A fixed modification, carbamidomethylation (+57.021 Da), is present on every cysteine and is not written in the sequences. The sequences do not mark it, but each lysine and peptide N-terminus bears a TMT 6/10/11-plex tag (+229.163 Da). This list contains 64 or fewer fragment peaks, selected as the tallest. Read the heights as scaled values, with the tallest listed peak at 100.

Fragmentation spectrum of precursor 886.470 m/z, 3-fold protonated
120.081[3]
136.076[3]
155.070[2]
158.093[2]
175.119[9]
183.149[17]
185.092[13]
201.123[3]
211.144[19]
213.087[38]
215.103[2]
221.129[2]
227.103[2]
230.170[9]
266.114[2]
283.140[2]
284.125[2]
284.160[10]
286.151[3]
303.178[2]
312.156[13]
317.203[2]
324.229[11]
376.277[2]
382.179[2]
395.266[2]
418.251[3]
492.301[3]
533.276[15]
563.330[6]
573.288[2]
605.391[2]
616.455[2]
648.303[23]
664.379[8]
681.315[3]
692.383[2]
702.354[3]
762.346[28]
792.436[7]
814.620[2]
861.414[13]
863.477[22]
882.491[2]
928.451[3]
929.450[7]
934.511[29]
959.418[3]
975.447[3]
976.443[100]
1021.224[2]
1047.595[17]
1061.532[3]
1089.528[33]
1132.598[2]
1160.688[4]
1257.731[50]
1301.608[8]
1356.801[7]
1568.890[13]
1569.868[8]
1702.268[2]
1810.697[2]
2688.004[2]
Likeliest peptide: STDDNVDIPDVPLLAAQTFIQR (prob. 0.99)
Monoisotopic mass: 2656.3911 Da
Cleavages seen: 19 of 21
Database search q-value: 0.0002
Order not shown by the fragments: P9-D10, F19-I20
Peak annotations: 175.12 [y1], 303.18 [y2], 563.33 [y4], 664.38 [y5], 792.44 [y6], 863.48 [y7], 934.51 [y8], 1047.60 [y9], 1160.69 [y10], 1257.73 [y11], 1356.80 [y12], 1568.89 [y14], 317.20 [b1], 418.25 [b2], 533.28 [b3], 648.30 [b4], 762.35 [b5], 861.41 [b6], 976.44 [b7], 1089.53 [b8], 1301.61 [b10], 158.09 [y1-NH3], 286.15 [y2-NH3], 959.42 [b7-NH3], 1061.53 [a8], 183.15 [internal IP-CO], 185.09 [internal PD-CO], 211.14 [internal IP], 213.09 [internal PD], 215.10 [internal VD], 312.16 [internal PDV], 324.23 [internal PLL], 395.27 [internal PLLA], 120.08 [imm. F], 230.17 [tag ion]

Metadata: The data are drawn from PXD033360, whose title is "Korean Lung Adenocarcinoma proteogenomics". Organism of origin: Homo sapiens. Sample details: material: lung tissue; clinical group: never-smoker lung adenocarcinoma without EGFR or ALK alteration; extract: tryptic peptides, high-pH reversed-phase fraction, global proteome; fraction: 13. The peptides come from proteins digested with trypsin. Run on Q Exactive, fragmented with HCD.